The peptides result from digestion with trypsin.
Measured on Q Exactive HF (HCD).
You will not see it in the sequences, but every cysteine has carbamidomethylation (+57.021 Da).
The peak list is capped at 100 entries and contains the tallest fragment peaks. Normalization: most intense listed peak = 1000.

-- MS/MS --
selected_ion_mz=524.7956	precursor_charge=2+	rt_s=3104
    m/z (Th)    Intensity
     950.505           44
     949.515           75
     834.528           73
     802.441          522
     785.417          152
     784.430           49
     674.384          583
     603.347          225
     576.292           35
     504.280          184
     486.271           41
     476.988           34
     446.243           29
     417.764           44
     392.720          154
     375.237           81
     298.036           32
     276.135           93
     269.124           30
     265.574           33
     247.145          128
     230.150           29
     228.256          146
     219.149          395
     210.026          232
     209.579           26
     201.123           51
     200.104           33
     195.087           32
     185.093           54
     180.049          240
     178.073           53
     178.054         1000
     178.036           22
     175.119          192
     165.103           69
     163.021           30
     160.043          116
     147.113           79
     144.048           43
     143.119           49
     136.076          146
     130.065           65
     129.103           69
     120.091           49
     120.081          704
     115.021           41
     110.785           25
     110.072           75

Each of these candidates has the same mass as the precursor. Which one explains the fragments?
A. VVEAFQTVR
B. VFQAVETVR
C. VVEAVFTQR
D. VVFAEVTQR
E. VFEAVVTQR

B

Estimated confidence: almost certain
Labelled peaks:
y1 +R 175.119
y3 +TV 375.237
y4 +E 504.280
y5 +V 603.347
y6 +A 674.384
y7 +Q 802.441
y8 +F 949.515
b2 +VF 247.145
b4 +QA 446.243
y4-H2O 486.271
y7-H2O 784.430
y7-NH3 785.417
y7-H2O(2+) 392.720
a2 219.149
internal-QA 200.104
internal-TV 201.123
internal-FQ 276.135
F immonium 120.081